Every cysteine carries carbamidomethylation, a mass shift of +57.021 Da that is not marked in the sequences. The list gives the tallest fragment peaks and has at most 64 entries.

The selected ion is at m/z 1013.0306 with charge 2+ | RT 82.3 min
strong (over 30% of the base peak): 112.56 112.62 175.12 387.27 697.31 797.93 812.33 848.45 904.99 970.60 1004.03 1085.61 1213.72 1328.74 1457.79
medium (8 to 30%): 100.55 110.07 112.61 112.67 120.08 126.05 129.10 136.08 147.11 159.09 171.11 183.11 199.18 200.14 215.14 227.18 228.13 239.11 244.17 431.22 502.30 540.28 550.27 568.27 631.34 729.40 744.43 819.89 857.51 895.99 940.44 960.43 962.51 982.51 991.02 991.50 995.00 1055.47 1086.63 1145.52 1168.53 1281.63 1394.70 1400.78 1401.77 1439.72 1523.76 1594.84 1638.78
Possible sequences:
1. TDLTHEDKDLLIEDLVR (confidence 99%)
Modified residues: none
Monoisotopic mass: 2024.0426 Da
Mass error: +2.0 ppm
Share of listed intensity explained: 72%
Ions assigned:
110.07,imm. H
175.12,y1
199.18,int. LL-CO
215.14,int. LT
227.18,int. LL
239.11,int. TH
387.27,y3
431.22,b4
502.30,y4
540.28,a5
550.27,b5-H2O
568.27,b5
631.34,y5
697.31,b6
729.40,y12++
744.43,y6
797.93,y13++
812.33,b7
819.89,b14++
848.45,y14++
857.51,y7
895.99,y15-H2O++
904.99,y15++
940.44,b8
962.51,y16++
970.60,y8
1004.03,precursor-H2O++
1055.47,b9
1085.61,y9
1168.53,b10
1213.72,y10
1281.63,b11
1328.74,y11
1394.70,b12
1457.79,y12
1523.76,b13
1594.84,y13
1638.78,b14

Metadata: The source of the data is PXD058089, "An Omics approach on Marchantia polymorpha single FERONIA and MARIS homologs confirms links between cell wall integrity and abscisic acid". The specimen is from Marchantia polymorpha. Sample details: run type: fraction series; material: thallus with rhizoids; pooled conditions: Tak-1, Tak-2, Mpfer-1, Mpmri-1; extract: strong cation exchange fractionation; fraction: SCX fraction 8. Protein digestion was performed with trypsin. Run on Q Exactive Plus, fragmented with HCD.